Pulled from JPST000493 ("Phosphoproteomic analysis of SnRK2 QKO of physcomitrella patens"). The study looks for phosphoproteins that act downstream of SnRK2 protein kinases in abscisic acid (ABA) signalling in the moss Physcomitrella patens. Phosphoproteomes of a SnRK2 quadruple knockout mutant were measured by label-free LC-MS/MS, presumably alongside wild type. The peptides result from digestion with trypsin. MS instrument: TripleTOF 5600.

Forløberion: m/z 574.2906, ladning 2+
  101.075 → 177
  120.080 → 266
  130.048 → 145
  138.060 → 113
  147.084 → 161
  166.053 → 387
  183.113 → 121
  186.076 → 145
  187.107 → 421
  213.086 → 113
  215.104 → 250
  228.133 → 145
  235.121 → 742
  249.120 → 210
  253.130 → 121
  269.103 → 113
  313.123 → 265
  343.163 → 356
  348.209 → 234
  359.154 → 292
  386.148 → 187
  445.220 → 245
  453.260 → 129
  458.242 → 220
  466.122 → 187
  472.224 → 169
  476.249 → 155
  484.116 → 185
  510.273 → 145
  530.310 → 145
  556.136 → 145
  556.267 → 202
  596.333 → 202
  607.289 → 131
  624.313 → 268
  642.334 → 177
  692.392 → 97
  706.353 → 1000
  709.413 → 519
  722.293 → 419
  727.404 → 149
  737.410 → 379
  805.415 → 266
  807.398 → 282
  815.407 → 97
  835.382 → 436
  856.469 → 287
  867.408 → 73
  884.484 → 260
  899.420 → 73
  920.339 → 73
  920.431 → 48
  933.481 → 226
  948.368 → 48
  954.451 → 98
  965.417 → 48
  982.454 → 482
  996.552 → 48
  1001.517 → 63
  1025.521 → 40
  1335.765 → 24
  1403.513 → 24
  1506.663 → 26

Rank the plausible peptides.
DVQVPHLPDQ 0.99

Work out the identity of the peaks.
y1-17 (130.048); a2 (187.107); b2 (215.104); b3 (343.163); y3 (359.154); y8-18(2+) (458.242); y6 (706.353); y7 (805.415); y8 (933.481); b9 (1001.517)